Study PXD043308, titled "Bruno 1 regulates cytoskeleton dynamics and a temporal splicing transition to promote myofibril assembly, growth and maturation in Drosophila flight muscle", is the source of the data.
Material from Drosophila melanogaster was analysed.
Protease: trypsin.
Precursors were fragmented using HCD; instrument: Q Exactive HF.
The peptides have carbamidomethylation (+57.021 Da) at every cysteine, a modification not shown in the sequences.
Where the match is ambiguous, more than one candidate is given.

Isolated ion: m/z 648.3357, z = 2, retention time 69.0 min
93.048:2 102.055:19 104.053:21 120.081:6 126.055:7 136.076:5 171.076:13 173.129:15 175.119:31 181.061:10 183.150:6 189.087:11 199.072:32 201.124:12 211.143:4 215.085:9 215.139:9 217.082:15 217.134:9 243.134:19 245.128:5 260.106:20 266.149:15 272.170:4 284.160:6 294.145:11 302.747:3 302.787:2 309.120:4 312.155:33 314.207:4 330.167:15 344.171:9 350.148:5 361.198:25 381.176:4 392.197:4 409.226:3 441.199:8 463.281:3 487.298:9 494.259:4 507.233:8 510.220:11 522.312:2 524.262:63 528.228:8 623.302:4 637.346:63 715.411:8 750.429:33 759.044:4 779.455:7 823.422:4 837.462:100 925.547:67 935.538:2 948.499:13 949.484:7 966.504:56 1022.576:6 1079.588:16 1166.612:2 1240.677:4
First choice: ESLESLIYWR
Probability correct: 0.99
Share of listed intensity explained: 68%
Residues whose order the peaks leave open: none
Assignments:
175.12,y1
361.20,y2
524.26,y3
637.35,y4
750.43,y5
837.46,y6
966.50,y7
1079.59,y8
1166.61,y9
217.08,b2
330.17,b3
344.17,y2-NH3
507.23,y3-NH3
948.50,y7-H2O
949.48,y7-NH3
199.07,b2-H2O
312.16,b3-H2O
441.20,b4-H2O
528.23,b5-H2O
102.06,a1
189.09,a2
173.13,int(SL-CO)
201.12,int(SL)
215.14,int(LE-CO)
243.13,int(LE)
314.21,int(SLI)
350.15,int(YW)
136.08,immonium Y